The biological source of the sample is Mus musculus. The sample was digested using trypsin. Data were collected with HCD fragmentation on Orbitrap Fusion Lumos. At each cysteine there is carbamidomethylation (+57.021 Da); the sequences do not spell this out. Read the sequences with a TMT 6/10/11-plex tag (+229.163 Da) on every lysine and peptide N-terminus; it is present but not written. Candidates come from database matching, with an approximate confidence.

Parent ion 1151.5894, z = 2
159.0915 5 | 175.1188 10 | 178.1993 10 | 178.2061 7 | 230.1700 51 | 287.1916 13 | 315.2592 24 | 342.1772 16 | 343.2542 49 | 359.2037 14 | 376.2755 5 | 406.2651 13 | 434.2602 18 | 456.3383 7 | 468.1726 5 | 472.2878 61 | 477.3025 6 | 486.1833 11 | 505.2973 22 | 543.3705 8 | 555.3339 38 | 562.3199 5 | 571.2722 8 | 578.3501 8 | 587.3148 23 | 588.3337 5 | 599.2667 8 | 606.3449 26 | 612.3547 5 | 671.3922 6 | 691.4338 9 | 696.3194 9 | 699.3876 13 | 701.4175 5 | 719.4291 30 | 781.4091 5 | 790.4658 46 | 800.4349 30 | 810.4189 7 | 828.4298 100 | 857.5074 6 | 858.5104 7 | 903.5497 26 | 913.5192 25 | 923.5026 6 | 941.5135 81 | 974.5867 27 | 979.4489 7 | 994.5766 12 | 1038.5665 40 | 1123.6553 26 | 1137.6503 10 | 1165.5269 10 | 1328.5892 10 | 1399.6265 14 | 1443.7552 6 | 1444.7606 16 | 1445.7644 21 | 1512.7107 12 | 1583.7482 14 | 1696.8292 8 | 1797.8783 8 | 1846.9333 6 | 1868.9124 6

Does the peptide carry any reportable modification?
No.

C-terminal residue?
Residue: arginine (R).

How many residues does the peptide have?
Residues: 18.

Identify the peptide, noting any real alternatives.
GFATLALAYWNYDDLPSR (confidence 99%)

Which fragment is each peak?
imm(W) at 159.0915; y1 at 175.1188; whole tag at 230.1700; b1 at 287.1916; y3-17 at 342.1772; y3 at 359.2037; a2 at 406.2651; b2 at 434.2602; y4 at 472.2878; a3 at 477.3025; b3 at 505.2973; a4 at 578.3501; y5 at 587.3148; b4-18 at 588.3337; b4 at 606.3449; a5 at 691.4338; b5-18 at 701.4175; b5 at 719.4291; b6 at 790.4658; b7 at 903.5497; b8 at 974.5867; y8 at 979.4489; b9 at 1137.6503; y9 at 1165.5269; y10 at 1328.5892; y11 at 1399.6265; y12 at 1512.7107; y13 at 1583.7482; y14 at 1696.8292; y15 at 1797.8783; y16 at 1868.9124